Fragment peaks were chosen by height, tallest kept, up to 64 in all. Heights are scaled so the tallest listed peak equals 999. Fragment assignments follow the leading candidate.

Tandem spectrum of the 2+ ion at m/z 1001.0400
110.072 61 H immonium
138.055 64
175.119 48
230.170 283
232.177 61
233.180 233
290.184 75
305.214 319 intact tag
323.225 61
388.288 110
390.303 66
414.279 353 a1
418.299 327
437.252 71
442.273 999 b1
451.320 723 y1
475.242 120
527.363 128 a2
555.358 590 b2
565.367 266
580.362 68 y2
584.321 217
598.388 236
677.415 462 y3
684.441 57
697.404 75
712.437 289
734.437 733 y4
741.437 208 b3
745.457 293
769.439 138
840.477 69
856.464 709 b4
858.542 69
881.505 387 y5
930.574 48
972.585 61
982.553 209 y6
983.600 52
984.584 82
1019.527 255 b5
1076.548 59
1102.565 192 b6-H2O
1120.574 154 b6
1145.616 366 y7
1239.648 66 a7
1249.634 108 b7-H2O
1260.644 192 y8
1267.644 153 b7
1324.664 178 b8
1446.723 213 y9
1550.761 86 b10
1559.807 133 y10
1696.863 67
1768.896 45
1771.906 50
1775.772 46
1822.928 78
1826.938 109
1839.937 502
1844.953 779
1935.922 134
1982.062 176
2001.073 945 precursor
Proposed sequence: [TMTpro]-HLWDYTFGPEK[TMTpro]
Match confidence: near certain
Chemical formula: C83[13C]14H139N17[15N]4O24 | Matched intensity: 62% | Cleavages seen: 10 of 10 | Source protein: Actin-related protein 2 (ACTR2, A0A9F2QXI1) | Protein's organism: Python bivittatus

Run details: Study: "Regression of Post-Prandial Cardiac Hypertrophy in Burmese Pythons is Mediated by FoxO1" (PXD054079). Organism: Python bivittatus. Recorded for this sample: material: heart ventricle tissue; mixed: pooled feeding timepoints (TMT multiplex). Digest: trypsin. Mass spectrometer: Q Exactive HF-X. Note that fragments of known charge are reported as if singly charged.